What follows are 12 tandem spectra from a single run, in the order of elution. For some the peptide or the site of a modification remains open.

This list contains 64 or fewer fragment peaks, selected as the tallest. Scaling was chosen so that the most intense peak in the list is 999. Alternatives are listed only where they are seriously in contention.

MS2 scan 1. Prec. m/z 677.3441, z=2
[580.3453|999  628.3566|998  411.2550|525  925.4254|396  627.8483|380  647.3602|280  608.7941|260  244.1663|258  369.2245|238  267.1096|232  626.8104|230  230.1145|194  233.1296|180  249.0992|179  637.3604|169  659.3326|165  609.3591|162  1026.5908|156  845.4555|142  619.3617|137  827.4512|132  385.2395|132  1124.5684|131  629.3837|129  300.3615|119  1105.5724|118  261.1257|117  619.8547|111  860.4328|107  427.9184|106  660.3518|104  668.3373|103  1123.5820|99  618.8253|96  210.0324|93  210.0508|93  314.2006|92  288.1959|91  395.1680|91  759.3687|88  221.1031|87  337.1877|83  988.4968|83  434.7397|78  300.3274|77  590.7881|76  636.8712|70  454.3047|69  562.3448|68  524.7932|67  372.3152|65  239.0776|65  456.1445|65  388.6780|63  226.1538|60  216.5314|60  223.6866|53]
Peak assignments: 230.1145 = b2, 314.2006 = y2, 388.6780 = y6^2+, 411.2550 = y3, 609.3591 = y5, 626.8104 = y10^2+, 628.3566 = parent-H3PO4^2+, 647.3602 = b6-H3PO4, 668.3373 = parent-H2O^2+, 845.4555 = b8-H3PO4, 925.4254 = b8-H2O, 1026.5908 = y9-H3PO4, 1105.5724 = b10-H3PO4, 1124.5684 = y9
Leading candidate: TQSVR(+6)S(ph)PTPYK(+4) [85%]; or TQS(ph)VR(+6)SPTPYK(+4) [10%]
Positional isomers that this scan does not fully resolve.
PTMs: a heavy SILAC label on R5, phosphorylation on S6 and a SILAC label on K11

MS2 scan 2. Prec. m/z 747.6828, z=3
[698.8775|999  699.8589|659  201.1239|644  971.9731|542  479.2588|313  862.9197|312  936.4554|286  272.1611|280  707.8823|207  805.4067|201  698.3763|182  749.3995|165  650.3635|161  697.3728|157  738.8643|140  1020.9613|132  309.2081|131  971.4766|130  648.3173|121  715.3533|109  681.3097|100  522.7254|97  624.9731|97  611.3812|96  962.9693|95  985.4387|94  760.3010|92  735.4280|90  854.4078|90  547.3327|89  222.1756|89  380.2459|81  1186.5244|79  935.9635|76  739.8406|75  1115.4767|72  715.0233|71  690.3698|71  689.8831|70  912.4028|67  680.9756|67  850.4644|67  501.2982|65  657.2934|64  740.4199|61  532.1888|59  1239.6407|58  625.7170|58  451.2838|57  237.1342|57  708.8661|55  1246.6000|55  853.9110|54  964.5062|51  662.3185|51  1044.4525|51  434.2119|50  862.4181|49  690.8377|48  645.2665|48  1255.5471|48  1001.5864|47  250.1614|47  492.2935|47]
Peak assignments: 201.1239 = b2, 222.1756 = y2, 272.1611 = b3, 479.2588 = y4, 492.2935 = y8-H2O^2+, 501.2982 = y8^2+, 611.3812 = y5, 657.2934 = y16^3+, 680.9756 = y17^3+, 681.3097 = y17^3+ iso1, 697.3728 = y12-H3PO4^2+, 715.0233 = parent-H3PO4^3+, 715.3533 = parent-H3PO4^3+ iso1, 740.4199 = y6, 805.4067 = y14-H3PO4^2+, 862.9197 = y15-H3PO4^2+, 936.4554 = y16-H3PO4^2+, 971.9731 = y17-H3PO4^2+, 985.4387 = y16^2+, 1001.5864 = y8, 1020.9613 = y17^2+
Leading candidate: SLAFDSEHS(ph)ADEK(+4)EK(+4)PC(cam)AK(+4) [95%]
PTMs: phosphorylation on S9, a SILAC label on K13, a SILAC label on K15, carbamidomethylation on C17 and a SILAC label on K19

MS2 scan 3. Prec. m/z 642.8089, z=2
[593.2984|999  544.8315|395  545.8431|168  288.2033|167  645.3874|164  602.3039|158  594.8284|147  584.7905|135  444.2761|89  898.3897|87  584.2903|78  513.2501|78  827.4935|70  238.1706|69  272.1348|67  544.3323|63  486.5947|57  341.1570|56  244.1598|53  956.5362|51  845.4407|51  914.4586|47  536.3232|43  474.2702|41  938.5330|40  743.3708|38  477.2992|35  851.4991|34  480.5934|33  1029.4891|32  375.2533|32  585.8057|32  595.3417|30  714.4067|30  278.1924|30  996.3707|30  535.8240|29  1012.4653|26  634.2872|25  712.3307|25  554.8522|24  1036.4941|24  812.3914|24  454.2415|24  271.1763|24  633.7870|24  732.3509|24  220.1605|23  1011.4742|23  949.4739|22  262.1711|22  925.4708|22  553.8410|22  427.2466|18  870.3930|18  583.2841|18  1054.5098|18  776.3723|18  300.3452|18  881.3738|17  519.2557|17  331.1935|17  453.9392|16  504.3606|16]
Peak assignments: 220.1605 = y2-H2O, 238.1706 = y2, 244.1598 = b2-H2O, 262.1711 = b2, 375.2533 = b3, 444.2761 = b4-H3PO4, 477.2992 = y5-H3PO4, 634.2872 = parent-NH3^2+, 645.3874 = y7-H3PO4, 743.3708 = y7, 812.3914 = y8-H3PO4, 925.4708 = y9-H3PO4, 949.4739 = b9-H3PO4, 1036.4941 = b10-H3PO4, 1054.5098 = y10-H3PO4
Leading candidate: K(+4)ELS(ph)PAGS(ph)ISK(+4) [95%]; or K(+4)ELS(ph)PAGSIS(ph)K(+4) [5%]
Positional isomers that this scan does not fully resolve.
PTMs: a SILAC label on K1, phosphorylation on S4, phosphorylation on S8 and a SILAC label on K11

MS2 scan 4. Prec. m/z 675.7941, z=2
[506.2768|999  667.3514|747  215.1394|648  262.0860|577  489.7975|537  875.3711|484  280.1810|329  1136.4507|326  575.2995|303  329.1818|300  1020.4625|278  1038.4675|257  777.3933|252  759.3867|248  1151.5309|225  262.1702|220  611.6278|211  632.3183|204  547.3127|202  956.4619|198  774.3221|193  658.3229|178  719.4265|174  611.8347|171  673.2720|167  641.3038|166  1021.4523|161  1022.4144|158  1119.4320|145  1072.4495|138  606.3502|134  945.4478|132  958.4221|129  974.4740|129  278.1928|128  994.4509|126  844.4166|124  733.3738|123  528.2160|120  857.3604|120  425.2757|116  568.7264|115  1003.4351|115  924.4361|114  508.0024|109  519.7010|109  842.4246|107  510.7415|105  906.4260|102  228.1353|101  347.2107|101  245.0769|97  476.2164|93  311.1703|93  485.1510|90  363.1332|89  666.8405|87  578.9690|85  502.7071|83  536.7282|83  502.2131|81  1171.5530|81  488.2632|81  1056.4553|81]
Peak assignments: 215.1394 = b2, 228.1353 = internal LN, 262.0860 = internal NM(ox), 262.1702 = y2-H2O, 280.1810 = y2, 311.1703 = b3-H2O, 329.1818 = b3, 363.1332 = internal NM(ox)T, 476.2164 = b4, 488.2632 = y4-H2O, 502.7071 = y8-H2O^2+, 506.2768 = y4, 536.7282 = y9-CH4SO^2+, 568.7264 = y9^2+, 575.2995 = y5-H3PO4, 673.2720 = y5, 774.3221 = y6, 777.3933 = y7-H3PO4, 857.3604 = y7-H2O, 875.3711 = y7, 924.4361 = y8-H3PO4, 1022.4144 = y8, 1038.4675 = y9-H3PO4, 1072.4495 = y9-CH4SO, 1119.4320 = y9-NH3, 1136.4507 = y9
Leading candidate: TLNM(ox)TTS(ph)PEEK(+4) [99%]
PTMs: oxidation on M4, phosphorylation on S7 and a SILAC label on K11

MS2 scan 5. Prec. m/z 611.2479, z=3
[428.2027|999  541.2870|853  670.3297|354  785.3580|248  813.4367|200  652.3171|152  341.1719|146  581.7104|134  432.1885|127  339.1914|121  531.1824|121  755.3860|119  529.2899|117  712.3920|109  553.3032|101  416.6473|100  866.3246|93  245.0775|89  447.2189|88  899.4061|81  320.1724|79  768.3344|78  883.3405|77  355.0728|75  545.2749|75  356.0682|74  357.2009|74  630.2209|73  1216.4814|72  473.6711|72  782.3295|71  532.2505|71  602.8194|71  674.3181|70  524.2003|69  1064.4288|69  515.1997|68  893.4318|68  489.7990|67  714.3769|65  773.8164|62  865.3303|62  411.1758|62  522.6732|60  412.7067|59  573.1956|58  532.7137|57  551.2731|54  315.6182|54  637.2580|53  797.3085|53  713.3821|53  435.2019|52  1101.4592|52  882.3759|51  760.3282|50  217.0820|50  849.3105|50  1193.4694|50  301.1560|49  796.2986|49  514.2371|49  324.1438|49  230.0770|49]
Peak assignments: 217.0820 = internal DE-CO, 230.0770 = internal DN, 245.0775 = internal DE, 324.1438 = y2-NH3, 341.1719 = y2, 411.1758 = y3-NH3, 428.2027 = y3, 515.1997 = internal PS(ph)LH, 524.2003 = b9^2+, 532.7137 = b10-H3PO4^2+, 541.2870 = y4, 573.1956 = b10-NH3^2+, 581.7104 = b10^2+, 652.3171 = y5-H2O, 670.3297 = y5, 768.3344 = y6-NH3, 785.3580 = y6, 882.3759 = y7-NH3, 899.4061 = y7, 1064.4288 = b10-H3PO4, 1101.4592 = y9, 1193.4694 = b11-H3PO4, 1216.4814 = y10
Leading candidate: TPS(ph)LHDSDNDELSC(cam)R(+6) [55%]; or T(ph)PSLHDSDNDELSC(cam)R(+6) [40%]
Positional isomers that this scan does not fully resolve.

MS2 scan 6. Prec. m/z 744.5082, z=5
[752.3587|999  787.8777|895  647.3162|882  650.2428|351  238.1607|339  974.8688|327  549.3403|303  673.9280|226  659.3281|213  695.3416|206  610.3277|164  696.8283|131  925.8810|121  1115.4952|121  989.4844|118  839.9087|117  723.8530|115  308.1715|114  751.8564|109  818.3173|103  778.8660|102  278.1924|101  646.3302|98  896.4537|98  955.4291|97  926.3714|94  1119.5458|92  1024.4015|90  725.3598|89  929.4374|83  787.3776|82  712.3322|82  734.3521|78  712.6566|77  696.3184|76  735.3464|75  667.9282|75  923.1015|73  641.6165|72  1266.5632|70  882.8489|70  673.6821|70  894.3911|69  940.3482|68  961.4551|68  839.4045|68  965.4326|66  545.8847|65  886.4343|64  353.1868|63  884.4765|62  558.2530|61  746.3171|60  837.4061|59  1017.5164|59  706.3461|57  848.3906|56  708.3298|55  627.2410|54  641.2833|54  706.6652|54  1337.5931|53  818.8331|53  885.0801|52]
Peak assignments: 238.1607 = y2, 308.1715 = b3, 545.8847 = b14^3+, 627.2410 = b16^3+, 706.3461 = y7-H2O, 708.3298 = b7, 751.8564 = y14^2+, 778.8660 = y15-NH3^2+, 787.3776 = y15^2+, 818.3173 = b14^2+, 839.4045 = y8, 882.8489 = b15^2+, 940.3482 = b16^2+, 974.8688 = b17-H3PO4^2+, 1024.4015 = b18-H3PO4^2+
Leading candidate: GHLAEAEGHR(+6)DT(ph)C(cam)DEDS(ph)VAGESDR(+6)IDDGTVNGR(+6) [65%]

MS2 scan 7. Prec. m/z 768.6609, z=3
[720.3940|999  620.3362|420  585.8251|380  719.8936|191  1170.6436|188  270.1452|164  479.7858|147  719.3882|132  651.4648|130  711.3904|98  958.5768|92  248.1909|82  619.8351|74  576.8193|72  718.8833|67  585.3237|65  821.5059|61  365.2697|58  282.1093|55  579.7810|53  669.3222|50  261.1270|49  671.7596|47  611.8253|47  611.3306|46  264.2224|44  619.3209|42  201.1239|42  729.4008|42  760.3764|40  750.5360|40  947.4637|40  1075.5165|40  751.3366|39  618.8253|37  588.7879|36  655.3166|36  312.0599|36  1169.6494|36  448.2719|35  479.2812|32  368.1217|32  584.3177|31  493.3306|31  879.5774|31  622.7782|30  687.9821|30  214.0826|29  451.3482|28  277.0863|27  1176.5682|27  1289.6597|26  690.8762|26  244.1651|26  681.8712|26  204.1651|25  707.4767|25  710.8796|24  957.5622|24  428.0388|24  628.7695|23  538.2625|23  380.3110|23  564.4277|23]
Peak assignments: 214.0826 = b3-H3PO4, 248.1909 = y2, 312.0599 = b3, 380.3110 = y3, 451.3482 = y4, 564.4277 = y5, 651.4648 = y6, 750.5360 = y7, 879.5774 = y8
Leading candidate: SGS(ph)PSDNS(ph)GAEEM(ox)EVSLAK(+4)PK(+4) [30%]; or SGS(ph)PS(ph)DNSGAEEM(ox)EVSLAK(+4)PK(+4) [25%]; or S(ph)GSPS(ph)DNSGAEEM(ox)EVSLAK(+4)PK(+4) [15%]; or S(ph)GSPSDNS(ph)GAEEM(ox)EVSLAK(+4)PK(+4) [15%]
Positional isomers that this scan does not fully resolve.

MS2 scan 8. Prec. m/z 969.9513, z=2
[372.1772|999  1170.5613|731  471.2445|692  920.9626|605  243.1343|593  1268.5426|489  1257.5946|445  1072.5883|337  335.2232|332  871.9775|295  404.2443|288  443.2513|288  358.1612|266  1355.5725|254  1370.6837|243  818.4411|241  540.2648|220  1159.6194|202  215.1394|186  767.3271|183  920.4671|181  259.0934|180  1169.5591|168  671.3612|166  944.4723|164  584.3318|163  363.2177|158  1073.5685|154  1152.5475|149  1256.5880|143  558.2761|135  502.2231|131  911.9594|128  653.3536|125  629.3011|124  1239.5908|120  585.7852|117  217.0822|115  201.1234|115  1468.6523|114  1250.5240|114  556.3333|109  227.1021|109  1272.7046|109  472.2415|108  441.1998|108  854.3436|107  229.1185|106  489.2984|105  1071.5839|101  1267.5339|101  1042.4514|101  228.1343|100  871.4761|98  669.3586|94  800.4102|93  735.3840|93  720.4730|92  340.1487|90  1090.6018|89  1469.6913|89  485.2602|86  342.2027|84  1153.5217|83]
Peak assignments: 201.1234 = internal LS, 215.1394 = a2, 227.1021 = internal PE, 229.1185 = internal EV, 243.1343 = b2, 259.0934 = internal EE, 335.2232 = y3, 340.1487 = internal EEV-H2O, 342.2027 = internal EVL, 358.1612 = internal EEV, 372.1772 = b3, 404.2443 = y4-H3PO4, 443.2513 = a4, 471.2445 = b4, 502.2231 = y4, 556.3333 = a5, 584.3318 = b5, 585.7852 = y11-H3PO4^2+, 629.3011 = y12-H3PO4^2+, 653.3536 = b6-H2O, 671.3612 = b6, 735.3840 = y14-H3PO4^2+, 800.4102 = y7-H2O, 920.9626 = parent-H3PO4^2+, 944.4723 = y9-H3PO4, 1042.4514 = y9, 1170.5613 = y11-H3PO4, 1250.5240 = y11-H2O, 1257.5946 = y12-H3PO4, 1268.5426 = y11, 1355.5725 = y12, 1370.6837 = y13-H3PO4, 1468.6523 = y13
Leading candidate: IEEVLSPEGS(ph)PSK(+4)S(ph)PSK(+4) [75%]; or IEEVLSPEGSPS(ph)K(+4)S(ph)PSK(+4) [15%]; or IEEVLSPEGS(ph)PSK(+4)SPS(ph)K(+4) [5%]
Positional isomers that this scan does not fully resolve.

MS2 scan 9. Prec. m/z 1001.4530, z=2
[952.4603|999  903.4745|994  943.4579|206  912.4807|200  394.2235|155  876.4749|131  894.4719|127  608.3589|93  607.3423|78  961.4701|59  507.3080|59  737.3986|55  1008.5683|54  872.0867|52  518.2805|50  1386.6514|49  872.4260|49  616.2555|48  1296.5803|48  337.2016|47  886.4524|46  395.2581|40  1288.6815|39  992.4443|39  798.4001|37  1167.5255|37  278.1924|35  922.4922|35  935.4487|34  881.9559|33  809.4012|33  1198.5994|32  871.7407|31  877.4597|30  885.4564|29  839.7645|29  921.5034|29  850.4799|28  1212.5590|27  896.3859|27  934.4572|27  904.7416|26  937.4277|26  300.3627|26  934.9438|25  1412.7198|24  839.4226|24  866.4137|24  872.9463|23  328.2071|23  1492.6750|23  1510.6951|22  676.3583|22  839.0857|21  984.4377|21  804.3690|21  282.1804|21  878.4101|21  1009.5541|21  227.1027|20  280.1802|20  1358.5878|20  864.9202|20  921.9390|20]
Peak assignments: 280.1802 = y2, 337.2016 = y3, 394.2235 = y4, 507.3080 = y5, 518.2805 = b5-H3PO4, 608.3589 = y6, 616.2555 = b5, 737.3986 = y7, 809.4012 = y15-H3PO4^2+, 850.4799 = y8, 952.4603 = parent-H3PO4^2+, 992.4443 = parent-H2O^2+, 1167.5255 = b11-H3PO4, 1288.6815 = y13-H3PO4, 1296.5803 = b12-H3PO4, 1386.6514 = y13, 1510.6951 = b14-H3PO4
Leading candidate: ASQS(ph)R(+6)PNS(ph)SALETLGGEK(+4) [60%]; or AS(ph)QSR(+6)PNS(ph)SALETLGGEK(+4) [30%]; or ASQS(ph)R(+6)PNSS(ph)ALETLGGEK(+4) [5%]
Positional isomers that this scan does not fully resolve.

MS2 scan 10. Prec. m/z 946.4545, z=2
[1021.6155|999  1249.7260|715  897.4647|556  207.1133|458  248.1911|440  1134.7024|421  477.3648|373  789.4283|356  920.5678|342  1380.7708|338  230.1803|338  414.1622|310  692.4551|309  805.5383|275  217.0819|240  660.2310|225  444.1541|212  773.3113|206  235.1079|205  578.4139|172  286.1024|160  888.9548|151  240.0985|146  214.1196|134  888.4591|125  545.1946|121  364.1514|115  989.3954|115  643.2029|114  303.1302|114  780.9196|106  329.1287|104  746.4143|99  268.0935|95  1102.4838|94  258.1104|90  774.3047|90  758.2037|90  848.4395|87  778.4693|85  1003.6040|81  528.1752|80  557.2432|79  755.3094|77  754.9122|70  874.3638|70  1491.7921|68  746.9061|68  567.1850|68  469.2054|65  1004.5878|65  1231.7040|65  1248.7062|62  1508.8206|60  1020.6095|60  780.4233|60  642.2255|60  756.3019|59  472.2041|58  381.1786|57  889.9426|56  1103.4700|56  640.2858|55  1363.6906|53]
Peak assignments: 217.0819 = b2, 230.1803 = y2-H2O, 248.1911 = y2, 286.1024 = b3-H3PO4, 414.1622 = b4-H3PO4, 477.3648 = y4, 578.4139 = y5, 660.2310 = b6-H3PO4, 692.4551 = y6, 754.9122 = y13^2+, 758.2037 = b6, 773.3113 = b7-H3PO4, 789.4283 = y14-H3PO4^2+, 805.5383 = y7, 874.3638 = b8-H3PO4, 897.4647 = parent-H3PO4^2+, 920.5678 = y8, 989.3954 = b9-H3PO4, 1003.6040 = y9-H2O, 1004.5878 = y9-NH3, 1021.6155 = y9, 1102.4838 = b10-H3PO4, 1134.7024 = y10, 1231.7040 = y11-H2O, 1249.7260 = y11, 1380.7708 = y12, 1491.7921 = y13-NH3, 1508.8206 = y13
Leading candidate: SES(ph)QMDITDINTPK(+4)PK(+4) [99%]
PTMs: phosphorylation on S3, a SILAC label on K14 and a SILAC label on K16

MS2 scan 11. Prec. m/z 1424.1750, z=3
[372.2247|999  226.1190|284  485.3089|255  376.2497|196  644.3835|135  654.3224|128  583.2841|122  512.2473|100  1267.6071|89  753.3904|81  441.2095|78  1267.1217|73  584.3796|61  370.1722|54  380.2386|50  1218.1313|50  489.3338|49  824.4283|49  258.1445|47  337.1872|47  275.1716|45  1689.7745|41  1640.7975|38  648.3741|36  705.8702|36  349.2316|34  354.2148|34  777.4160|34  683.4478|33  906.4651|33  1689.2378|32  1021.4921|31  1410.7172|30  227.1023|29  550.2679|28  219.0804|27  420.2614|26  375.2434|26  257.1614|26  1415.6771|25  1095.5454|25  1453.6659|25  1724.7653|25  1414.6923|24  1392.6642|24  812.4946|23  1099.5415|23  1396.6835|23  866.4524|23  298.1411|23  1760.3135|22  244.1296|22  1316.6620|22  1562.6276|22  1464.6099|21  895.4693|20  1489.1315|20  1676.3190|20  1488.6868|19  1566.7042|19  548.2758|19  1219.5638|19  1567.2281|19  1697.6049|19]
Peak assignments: 219.0804 = b2, 226.1190 = internal PQ, 257.1614 = y2-H2O, 258.1445 = y2-NH3, 275.1716 = y2, 354.2148 = y3-H2O, 372.2247 = y3, 420.2614 = internal PPPK, 485.3089 = y4, 583.2841 = y10^2+, 584.3796 = y5, 648.3741 = internal PPPKEV, 683.4478 = y6, 812.4946 = y7, 866.4524 = b8, 1464.6099 = y13-H3PO4, 1562.6276 = y13
Leading candidate: M(ox)APPPKEVEEDS(ph)EDEEMS(ph)EDEEDDS(ph)S(ph)GEEVVIPQK [65%]

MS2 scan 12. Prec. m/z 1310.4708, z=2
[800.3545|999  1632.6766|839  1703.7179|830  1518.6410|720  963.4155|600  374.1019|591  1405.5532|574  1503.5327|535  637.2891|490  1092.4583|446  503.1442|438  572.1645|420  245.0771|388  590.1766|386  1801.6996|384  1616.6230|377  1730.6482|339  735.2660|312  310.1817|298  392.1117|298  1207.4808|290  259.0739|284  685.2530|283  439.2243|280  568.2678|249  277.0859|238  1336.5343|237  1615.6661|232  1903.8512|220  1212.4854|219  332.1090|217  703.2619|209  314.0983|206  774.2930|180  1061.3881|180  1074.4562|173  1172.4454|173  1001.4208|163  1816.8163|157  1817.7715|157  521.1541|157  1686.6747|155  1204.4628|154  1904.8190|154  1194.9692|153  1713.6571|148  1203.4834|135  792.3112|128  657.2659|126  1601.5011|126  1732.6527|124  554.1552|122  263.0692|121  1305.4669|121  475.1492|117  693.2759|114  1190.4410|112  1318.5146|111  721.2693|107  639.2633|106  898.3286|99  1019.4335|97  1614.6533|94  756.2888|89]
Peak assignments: 245.0771 = internal DE, 259.0739 = b2-H2O, 263.0692 = internal M(ox)D, 277.0859 = b2, 310.1817 = y2, 314.0983 = internal DES-H2O, 332.1090 = internal DES, 374.1019 = b3-H2O, 392.1117 = b3, 439.2243 = y3, 503.1442 = b4-H2O, 521.1541 = b4, 568.2678 = y4, 590.1766 = b5-H2O, 637.2891 = y5-H3PO4, 693.2759 = a6, 703.2619 = b6-H2O, 721.2693 = b6, 735.2660 = y5, 774.2930 = b7-H2O, 792.3112 = b7, 800.3545 = y6-H3PO4, 898.3286 = y6, 963.4155 = y7-H3PO4, 1001.4208 = b9-H2O, 1019.4335 = b9, 1061.3881 = y7, 1092.4583 = y8-H3PO4, 1190.4410 = y8, 1207.4808 = y9-H3PO4, 1305.4669 = y9, 1336.5343 = y10-H3PO4, 1503.5327 = y11-H3PO4, 1601.5011 = y11, 1616.6230 = y12-H3PO4, 1730.6482 = y13-H3PO4, 1801.6996 = y14-H3PO4
Leading candidate: EM(ox)DESLANLS(ph)EDEYYS(ph)EEER(+6) [99%]
PTMs: oxidation on M2, phosphorylation on S10, phosphorylation on S16 and a heavy SILAC label on R20

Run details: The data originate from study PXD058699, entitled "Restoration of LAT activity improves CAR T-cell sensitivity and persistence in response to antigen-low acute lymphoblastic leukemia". The sample was sourced from Homo sapiens. Experimental condition: strain: Jurkat (CD22BBz CAR clone) co-incubated with NALM6; material: cells; time: 15 min co-incubation; extract: phosphopeptides (TiO2 and Fe-NTA enrichment); fraction: high pH fraction 6. The enzyme used for digestion was trypsin. MS instrument: Q Exactive HF-X | fragmentation: HCD.